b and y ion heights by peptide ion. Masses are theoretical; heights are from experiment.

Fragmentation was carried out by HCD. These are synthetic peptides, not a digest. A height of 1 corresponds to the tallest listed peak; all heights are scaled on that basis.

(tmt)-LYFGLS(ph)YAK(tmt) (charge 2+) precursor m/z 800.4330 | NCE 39
343.254: 1.00 b1
376.276: 0.52 y1
447.313: 0.28 y2
506.318: 0.64 b2
610.376: 0.22 y3
653.386: 0.28 b3
710.407: 0.28 b4
823.492: 0.12 b5

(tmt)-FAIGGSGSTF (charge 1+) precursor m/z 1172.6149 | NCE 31
267.134: 0.02 y2
377.239: 0.40 b1
448.276: 1.00 b2
555.241: 0.01 y6
561.360: 0.71 b3
612.262: 0.03 y7
618.381: 0.32 b4
675.403: 0.23 b5
725.346: 0.03 y8
762.435: 0.22 b6
796.384: 0.02 y9
819.456: 0.16 b7
906.488: 0.23 b8
1007.536: 0.13 b9

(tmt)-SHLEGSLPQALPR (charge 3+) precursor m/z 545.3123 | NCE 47
175.119: 0.23 y1
227.634: 0.15 b2++
272.172: 0.18 y2
284.176: 0.08 b3++
317.202: 0.26 b1
341.206: 0.02 y6++
348.698: 0.13 b4++
377.208: 0.11 b5++
385.256: 0.06 y3
420.724: 0.02 b6++
454.261: 1.00 b2
456.293: 0.18 y4
567.345: 0.20 b3
584.352: 0.15 y5
681.404: 0.34 y6
696.388: 0.07 b4
753.409: 0.06 b5
840.441: 0.03 b6
938.542: 0.03 y9

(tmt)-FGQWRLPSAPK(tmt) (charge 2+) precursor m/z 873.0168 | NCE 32
376.276: 0.39 y1
377.239: 0.13 b1
434.260: 0.06 b2
473.328: 1.00 y2
544.366: 0.16 y3
562.319: 0.12 b3
592.361: 0.09 y8++
631.398: 0.06 y4
636.856: 0.09 b9++
684.901: 0.07 y10++
685.383: 0.20 b10++
728.450: 0.60 y5
748.398: 0.05 b4
904.499: 0.27 b5
997.636: 0.10 y7
1017.583: 0.28 b6
1183.715: 0.12 y8
1201.668: 0.11 b8
1272.705: 0.59 b9
1368.795: 0.24 y10
1369.758: 0.15 b10

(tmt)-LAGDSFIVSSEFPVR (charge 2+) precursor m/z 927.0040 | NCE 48
175.119: 1.00 y1
274.187: 0.05 y2
343.254: 0.80 b1
371.240: 0.39 y3
414.291: 0.30 b2
471.313: 0.12 b3
518.309: 0.38 y4
586.340: 0.67 b4
647.351: 0.03 y5
673.372: 0.53 b5
734.383: 0.04 y6
820.440: 0.55 b6
920.484: 0.03 y8
933.524: 0.16 b7
1032.593: 0.03 b8
1033.568: 0.03 y9
1119.625: 0.01 b9
1180.636: 0.01 y10
1206.657: 0.01 b10
1267.668: 0.09 y11